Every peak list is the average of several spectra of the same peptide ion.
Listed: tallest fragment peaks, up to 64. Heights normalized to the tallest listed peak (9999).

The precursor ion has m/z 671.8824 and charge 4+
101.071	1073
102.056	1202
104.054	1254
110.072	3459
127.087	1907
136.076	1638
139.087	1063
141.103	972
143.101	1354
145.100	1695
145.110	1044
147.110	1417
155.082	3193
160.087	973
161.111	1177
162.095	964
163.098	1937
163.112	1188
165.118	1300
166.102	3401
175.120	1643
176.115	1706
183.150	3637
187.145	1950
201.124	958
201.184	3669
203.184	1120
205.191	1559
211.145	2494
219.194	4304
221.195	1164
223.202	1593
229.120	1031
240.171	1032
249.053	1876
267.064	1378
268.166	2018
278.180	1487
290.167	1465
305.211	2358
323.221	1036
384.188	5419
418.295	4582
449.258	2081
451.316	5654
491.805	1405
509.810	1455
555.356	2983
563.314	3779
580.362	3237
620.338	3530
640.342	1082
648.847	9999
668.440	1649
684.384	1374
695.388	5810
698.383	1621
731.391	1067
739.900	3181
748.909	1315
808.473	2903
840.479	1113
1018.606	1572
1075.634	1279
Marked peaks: 451.32: y1 +K[+304.2054]; 580.36: y2 +E; 695.39: y3 +D; 808.47: y4 +I; 1018.61: y6 +PL; 509.81: y6^2+; 1075.63: y7 +G; 418.30: b1 +[+304.2054]-L; 555.36: b2 +H; 278.18: b2^2+; 668.44: b3 +I; 840.48: b5 +GD; 449.26: b6^2+ +G; 563.31: b8^2+ +LD; 620.34: b9^2+ +N; 648.85: b10^2+ +G; 698.38: b11^2+ +V; 748.91: b12^2+ +T; 640.34: b10-NH3^2+; 739.90: b12-H2O^2+; 127.09: internal GP-CO; 155.08: internal GP; 183.15: internal PL-CO; 201.12: internal VT; 211.15: internal PL; 229.12: internal LD; 268.17: internal IGP; 102.06: E immonium; 110.07: H immonium; 305.21: intact tag
ID: [+304.2054]-LHIGDGLDNGVTIGPLIDEK[+304.2054]
Probability correct: 0.99
Calculated mass: 2683.5006 Da | Matched intensity: 59% | From protein: Succinate-semialdehyde dehydrogenase [NADP(+)] GabD (gabD, P25526) | Protein positions: 316-335 | Taxon: Escherichia coli | Order not shown by the fragments: G4-D5, L7-D8, P15-L16

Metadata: Taxon: Escherichia coli. Fragmentation was done with HCD.